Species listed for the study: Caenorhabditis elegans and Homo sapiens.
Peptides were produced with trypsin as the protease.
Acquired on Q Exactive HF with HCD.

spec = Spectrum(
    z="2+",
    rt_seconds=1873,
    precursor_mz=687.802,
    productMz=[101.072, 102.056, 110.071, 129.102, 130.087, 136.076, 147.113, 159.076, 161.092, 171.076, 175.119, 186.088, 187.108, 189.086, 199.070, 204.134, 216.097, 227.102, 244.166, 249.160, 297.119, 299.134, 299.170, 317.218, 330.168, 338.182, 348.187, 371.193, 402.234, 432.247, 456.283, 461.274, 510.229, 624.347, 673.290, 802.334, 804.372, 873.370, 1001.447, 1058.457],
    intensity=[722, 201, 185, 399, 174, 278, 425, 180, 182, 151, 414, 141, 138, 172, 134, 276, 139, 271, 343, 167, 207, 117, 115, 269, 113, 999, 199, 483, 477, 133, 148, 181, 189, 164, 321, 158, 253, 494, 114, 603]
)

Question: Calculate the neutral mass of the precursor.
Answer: The expression (m/z − 1.00728) × 2 evaluates to 1373.589 Da.

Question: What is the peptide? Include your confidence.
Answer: TSQGQAEYGDYR (prob. 99%)

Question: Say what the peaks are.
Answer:
* 101.072 = imm. Q
* 102.056 = imm. E
* 136.076 = imm. Y
* 161.092 = a2
* 171.076 = b2-H2O
* 175.119 = y1
* 189.086 = b2
* 299.134 = b3-H2O
* 338.182 = y2
* 510.229 = y4
* 673.290 = y5
* 802.334 = y6
* 873.370 = y7
* 1058.457 = y9

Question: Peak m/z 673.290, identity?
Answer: Peak at m/z 673.290, assigned y5: the last 5 residues (YGDYR), charge 1+.